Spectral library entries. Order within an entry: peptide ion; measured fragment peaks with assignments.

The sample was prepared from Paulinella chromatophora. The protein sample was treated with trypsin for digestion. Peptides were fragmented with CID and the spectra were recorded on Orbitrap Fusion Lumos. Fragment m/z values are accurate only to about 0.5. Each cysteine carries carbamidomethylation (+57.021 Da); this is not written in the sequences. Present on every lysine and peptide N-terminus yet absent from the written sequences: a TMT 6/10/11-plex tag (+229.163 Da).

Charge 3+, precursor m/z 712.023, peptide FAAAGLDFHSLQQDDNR
285.2[119]
289.1[589] "y(2)"
404.3[102] "y(3)"
446.3[101]
507.3[80]
519.3[97] "b(3)"
548.0[103]
556.7[161] "y(9)++"
557.6[102]
566.4[168]
580.5[447] "b(9)++"
590.3[126] "b(4)"
615.3[72]
621.4[202]
622.1[120]
623.8[365] "b(10)++"
624.4[169]
630.6[899] "y(10)++"
637.2[164]
647.2[192] "y(5)"
648.2[94] "y(5) iso1"
671.3[143] "b(11)-H2O++"
671.9[251]
680.8[88] "b(11)++"
690.9[81]
700.3[317]
702.0[73]
706.0[157] "p-H2O+++"
735.2[96]
744.2[108] "y(12)++ or b(12)++"
744.8[83]
745.3[87]
775.3[246] "y(6)"
776.2[160] "y(6) iso1"
780.1[120]
808.9[96]
844.2[82] "y(15)++"
845.0[84]
861.4[93]
866.3[283]
875.4[999] "b(7)"
876.5[649] "b(7) iso1"
877.6[80]
888.4[284] "y(7)"
889.3[158] "y(7) iso1"
909.5[103]
914.9[202]
923.3[419]
923.9[744] "b(15)++"
924.5[87]
925.0[111]
945.2[94]
956.4[69]
957.5[112]
958.4[81]
975.3[523] "y(8)"
976.3[442]
980.1[71]
980.9[104] "b(16)++"
990.3[122]
1022.5[380] "b(8)"
1023.5[234] "b(8) iso1"
1024.5[181]
1112.6[73] "y(9)"
Estimated confidence: confident, 99%

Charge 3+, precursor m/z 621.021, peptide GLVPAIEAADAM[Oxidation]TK
303.8[39]
334.2[43]
339.4[160]
348.3[55] "y(4)++"
376.2[557] "y(1)"
377.2[130] "y(1) iso1"
387.1[174]
388.3[39]
390.8[86]
391.4[40]
396.8[86]
411.2[41]
432.4[77]
441.4[106] "y(6)++"
455.5[609] "b(7)++"
459.3[40] "y(2)-H2O"
468.0[87]
477.3[450] "y(2)"
478.4[104] "y(2) iso1"
491.1[999] "b(8)++"
499.3[313] "b(3)"
500.4[139] "b(3) iso1"
526.5[825] "b(9)++"
541.4[46] "y(8)++"
560.3[306]
561.4[130]
584.0[293] "b(10)++"
593.9[206]
594.7[67]
599.8[149]
600.5[64]
606.3[309] "y(3)-H2O"
607.3[104]
609.4[621]
615.1[42] "p-H2O+++"
667.4[125] "b(5)"
668.3[201]
669.3[95]
677.4[94] "y(4)-H2O"
678.3[47]
692.8[194] "b(12)++"
693.6[298]
695.3[113] "y(4)"
696.2[80]
734.7[61]
743.3[214] "b(13)++"
744.0[368]
780.4[212] "b(6)"
781.4[149]
792.3[136] "y(5)-H2O"
793.3[80] "y(5)-H2O iso1"
810.4[191] "y(5)"
811.6[128] "y(5) iso1"
863.3[54] "y(6)-H2O"
881.4[85] "y(6)"
882.4[41] "y(6) iso1"
909.5[150] "b(7)"
910.5[83] "b(7) iso1"
980.5[95] "b(8)"
981.5[47] "b(8) iso1"
1051.6[69] "b(9)"
1052.5[57] "b(9) iso1"
1166.6[54] "b(10)"
1167.6[65]
Estimated confidence: confident, 99%

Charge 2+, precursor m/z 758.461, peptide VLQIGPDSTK
230.1[247]
301.2[164] "a(1)"
329.2[188] "b(1)"
369.3[53]
442.4[353] "b(2)"
457.7[48]
459.3[66] "y(2)-H2O"
477.4[67] "y(2)"
551.8[49]
556.0[57]
564.3[999] "y(3)"
570.4[768] "b(3)"
599.7[61]
622.7[51]
625.8[47]
630.6[56]
631.0[60]
655.4[87] "a(4)"
663.1[47]
679.5[62]
681.3[70]
683.4[764] "b(4)"
689.6[54]
724.1[58]
726.3[133]
727.0[97]
730.1[59]
732.3[55]
736.3[126]
738.0[55]
740.3[261] "b(5)"
741.3[80] "b(5) iso1"
742.9[113]
746.4[47]
749.6[486] "p-H2O++"
776.4[227] "y(5)"
777.3[95] "y(5) iso1"
781.1[51]
822.2[54]
827.0[48]
833.4[837] "y(6)"
834.5[222] "y(6) iso1"
892.4[56]
900.6[64]
916.8[65]
946.0[70]
946.5[430] "y(7)"
947.8[49]
952.6[807] "b(7)"
953.7[50] "b(7) iso1"
972.6[61]
1057.5[198] "y(8)-NH3"
1059.0[55]
1074.6[89] "y(8)"
1096.5[60]
1114.7[56]
1182.5[60]
1187.3[103]
1187.9[331] "y(9)"
1357.7[198]
1358.6[194]
1359.4[107]
1359.9[65]
1360.7[104]
Estimated confidence: confident, 99%